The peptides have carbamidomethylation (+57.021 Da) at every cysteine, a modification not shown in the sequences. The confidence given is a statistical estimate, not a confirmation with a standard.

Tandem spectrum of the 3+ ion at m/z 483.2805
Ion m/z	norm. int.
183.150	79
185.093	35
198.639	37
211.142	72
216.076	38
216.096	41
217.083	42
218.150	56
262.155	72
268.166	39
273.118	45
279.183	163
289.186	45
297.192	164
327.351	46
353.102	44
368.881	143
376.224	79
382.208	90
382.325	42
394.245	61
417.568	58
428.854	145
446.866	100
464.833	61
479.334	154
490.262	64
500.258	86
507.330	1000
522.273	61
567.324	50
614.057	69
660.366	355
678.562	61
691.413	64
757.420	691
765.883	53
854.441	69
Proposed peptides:
* KPAPLPSPGLNSAAK, 0.99
PTMs: none
Molecular formula: C65H110N18O19
Error: +0.1 ppm
Matched intensity: 71%
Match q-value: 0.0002
Observed mass: 1446.820 Da
Residues the ladder does not order: K1-A3, P6-S7, G9-L10, N11-S12, A14-K15
Peak assignments: 183.15 (internal PL-CO), 185.09 (internal PS), 211.14 (internal PL), 218.15 (y2), 268.17 (internal PGL), 273.12 (internal NSA), 279.18 (b3-H2O), 289.19 (y3), 297.19 (b3), 382.21 (internal PGLN), 394.25 (b4), 479.33 (a5), 490.26 (y5), 507.33 (b5), 567.32 (y12-H2O²⁺), 660.37 (y7), 691.41 (b7), 757.42 (y8)

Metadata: Sample species: Homo sapiens. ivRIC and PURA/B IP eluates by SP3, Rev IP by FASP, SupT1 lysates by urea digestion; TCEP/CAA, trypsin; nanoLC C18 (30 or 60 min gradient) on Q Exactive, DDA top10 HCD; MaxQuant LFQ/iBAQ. Digested with trypsin. The experiment used Q Exactive as its mass spectrometer. Fragment m/z values are singly charged equivalents where a charge could be assigned, and as recorded otherwise.